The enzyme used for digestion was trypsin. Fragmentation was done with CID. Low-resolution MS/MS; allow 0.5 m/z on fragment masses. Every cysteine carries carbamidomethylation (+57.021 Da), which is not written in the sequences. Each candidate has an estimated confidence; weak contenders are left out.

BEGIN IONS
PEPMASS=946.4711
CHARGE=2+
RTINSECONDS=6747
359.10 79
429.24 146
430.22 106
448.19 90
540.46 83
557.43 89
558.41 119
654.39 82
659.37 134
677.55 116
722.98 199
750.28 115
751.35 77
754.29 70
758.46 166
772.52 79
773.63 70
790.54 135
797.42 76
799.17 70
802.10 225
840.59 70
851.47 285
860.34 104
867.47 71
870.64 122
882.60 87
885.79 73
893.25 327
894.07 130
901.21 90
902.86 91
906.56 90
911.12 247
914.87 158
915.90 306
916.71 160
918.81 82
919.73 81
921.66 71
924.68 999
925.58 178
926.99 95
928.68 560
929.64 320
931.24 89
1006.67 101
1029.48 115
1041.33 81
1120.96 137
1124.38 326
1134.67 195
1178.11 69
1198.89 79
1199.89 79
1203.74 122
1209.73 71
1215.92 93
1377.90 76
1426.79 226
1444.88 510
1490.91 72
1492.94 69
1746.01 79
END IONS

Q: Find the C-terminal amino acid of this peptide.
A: Lysine, symbol K.

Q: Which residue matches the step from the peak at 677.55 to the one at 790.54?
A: Spacing 112.99 -> leucine or isoleucine (L/I), residue mass 113.08.

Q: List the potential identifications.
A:
  (+43.01)-FVSAPNVSQELNTTDVK (confidence 0.90)

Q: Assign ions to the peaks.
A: b4 (448.19), b6 (659.37), y6 (677.55), y13++ (722.98), b7 (758.46), y7-H2O (772.52), y7 (790.54), y15++ (802.10), y16++ (851.47), y10 (1134.67), y13-H2O (1426.79), y13 (1444.88), b16 (1746.01)

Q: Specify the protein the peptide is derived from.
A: Protein translocase subunit SecDF (secDF, O32047), residues 196 to 212.

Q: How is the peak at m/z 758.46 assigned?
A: It is b7 at m/z 758.46: the first 7 residues (FVSAPNV), charge 1+.

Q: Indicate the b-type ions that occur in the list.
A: b4, b6, b7 and b16.